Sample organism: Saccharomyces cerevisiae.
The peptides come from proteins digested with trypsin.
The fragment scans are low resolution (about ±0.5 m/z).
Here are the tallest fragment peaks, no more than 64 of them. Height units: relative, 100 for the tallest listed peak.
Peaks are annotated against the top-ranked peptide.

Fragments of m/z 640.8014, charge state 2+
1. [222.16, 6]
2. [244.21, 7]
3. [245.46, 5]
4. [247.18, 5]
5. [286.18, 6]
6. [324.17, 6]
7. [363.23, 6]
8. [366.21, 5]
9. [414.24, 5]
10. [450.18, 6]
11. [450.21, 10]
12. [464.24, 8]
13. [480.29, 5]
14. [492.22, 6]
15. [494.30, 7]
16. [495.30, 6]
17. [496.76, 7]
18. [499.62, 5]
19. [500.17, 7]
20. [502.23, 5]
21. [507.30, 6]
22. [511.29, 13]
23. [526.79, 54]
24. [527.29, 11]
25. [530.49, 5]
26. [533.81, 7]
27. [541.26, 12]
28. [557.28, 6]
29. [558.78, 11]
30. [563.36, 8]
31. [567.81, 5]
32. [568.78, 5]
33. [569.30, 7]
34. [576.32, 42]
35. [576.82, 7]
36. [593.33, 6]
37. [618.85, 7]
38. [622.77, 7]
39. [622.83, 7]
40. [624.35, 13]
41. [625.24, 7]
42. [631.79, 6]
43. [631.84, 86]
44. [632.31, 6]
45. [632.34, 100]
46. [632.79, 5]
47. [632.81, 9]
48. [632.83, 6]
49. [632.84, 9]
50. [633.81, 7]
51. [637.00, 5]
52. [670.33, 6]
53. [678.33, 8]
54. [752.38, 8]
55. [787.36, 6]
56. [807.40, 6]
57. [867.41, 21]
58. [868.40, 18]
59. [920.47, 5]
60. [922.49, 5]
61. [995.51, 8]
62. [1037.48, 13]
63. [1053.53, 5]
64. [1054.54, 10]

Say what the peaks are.
mz,ion
244.21,y2
286.18,b3
414.24,b4
494.30,y4
511.29,b5-H2O
526.79,y9^2
558.78,b10-H2O^2
576.32,y10^2
631.84,parent-H2O^2
752.38,y6
787.36,b7
867.41,y7
995.51,y8
1037.48,b9

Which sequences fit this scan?
EVGKDEESYPK
Confidence: 0.99
Next best: none

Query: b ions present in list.
b3, b4, b7 and b9.